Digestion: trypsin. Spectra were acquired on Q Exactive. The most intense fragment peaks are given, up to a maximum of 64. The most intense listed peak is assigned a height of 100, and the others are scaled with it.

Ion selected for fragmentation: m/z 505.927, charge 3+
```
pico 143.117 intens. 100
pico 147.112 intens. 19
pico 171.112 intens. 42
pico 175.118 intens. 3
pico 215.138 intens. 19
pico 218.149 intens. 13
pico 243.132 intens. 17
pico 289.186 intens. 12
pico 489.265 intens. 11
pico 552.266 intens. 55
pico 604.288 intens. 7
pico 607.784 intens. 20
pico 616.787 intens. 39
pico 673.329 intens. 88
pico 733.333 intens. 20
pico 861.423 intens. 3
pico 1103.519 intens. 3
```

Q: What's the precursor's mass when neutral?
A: The expression (m/z − 1.00728) × 3 evaluates to 1514.759 Da.

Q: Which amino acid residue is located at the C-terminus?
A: K (lysine).

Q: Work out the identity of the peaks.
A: 147.112 -> y1 +K; 218.149 -> y2 +A; 289.186 -> y3 +A; 489.265 -> y5 +AE; 604.288 -> y6 +D; 733.333 -> y7 +E; 861.423 -> y8 +K; 1103.519 -> y11 +GAN; 552.266 -> y11(2+); 616.787 -> y12(2+) +E; 673.329 -> y13(2+) +L; 171.112 -> b2 +AV; 607.784 -> y12-H2O(2+); 143.117 -> a2; 215.138 -> int(LE-CO); 243.132 -> int(LE)

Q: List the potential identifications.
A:
- AVLEGANKEDAEAAK	0.99

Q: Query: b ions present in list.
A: b2.

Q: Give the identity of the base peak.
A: Peak at m/z 143.117, assigned a2: the first 2 residues (AV), charge 1+, minus CO.

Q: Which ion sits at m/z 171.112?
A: What appears at m/z 171.112 is b2, namely the first 2 residues (AV), charge 1+.

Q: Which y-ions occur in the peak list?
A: y1, y2, y3, y5, y6, y7, y8, y11, y12 and y13.